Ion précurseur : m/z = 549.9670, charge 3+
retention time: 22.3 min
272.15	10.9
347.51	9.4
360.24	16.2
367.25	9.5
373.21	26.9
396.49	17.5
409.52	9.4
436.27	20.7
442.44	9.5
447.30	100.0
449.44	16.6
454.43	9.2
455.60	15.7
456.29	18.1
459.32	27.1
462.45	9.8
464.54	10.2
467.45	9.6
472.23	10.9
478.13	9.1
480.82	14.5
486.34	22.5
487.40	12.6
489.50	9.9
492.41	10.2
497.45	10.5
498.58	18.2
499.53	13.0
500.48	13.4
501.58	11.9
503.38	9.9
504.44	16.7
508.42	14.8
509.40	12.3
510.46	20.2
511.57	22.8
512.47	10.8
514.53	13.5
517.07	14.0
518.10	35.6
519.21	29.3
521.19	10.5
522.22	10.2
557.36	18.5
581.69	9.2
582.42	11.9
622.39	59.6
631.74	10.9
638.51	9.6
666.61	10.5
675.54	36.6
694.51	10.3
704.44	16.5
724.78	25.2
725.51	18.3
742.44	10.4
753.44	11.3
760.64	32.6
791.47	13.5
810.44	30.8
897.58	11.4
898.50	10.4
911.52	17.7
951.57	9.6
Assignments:
ion	m/z
y3+	373.21
y7++	396.49
y4+	486.34
y9++	518.10
y5+	557.36
b12++	638.51
y12++	675.54
y6+	694.51
y14++	760.64
y7+	791.47
Call: KAVSVEENPHAIPTR - 99%
Modified residues: none
Elemental formula: C71H118N22O23
Monoisotopic mass: 1646.8740 Da
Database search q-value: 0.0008
Precursor neutral mass: 1646.879 Da

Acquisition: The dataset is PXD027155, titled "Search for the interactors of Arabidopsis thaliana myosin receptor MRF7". Source species: Arabidopsis thaliana. Conditions of this sample: strain: Col-0; material: whole seedlings; genotype: overexpression of GFP-ΔMRF7 (lacking DUF593); treatment: GFP-Trap pull-down; time: 2 weeks; medium: half-strength MS agar; extract: GFP-Trap co-immunoprecipitate, in-gel trypsin digest. Digestion of the proteins employed trypsin. MS2 spectra: CID, acquired on LTQ Orbitrap Velos. Expect fragment mass errors of up to 0.5 m/z.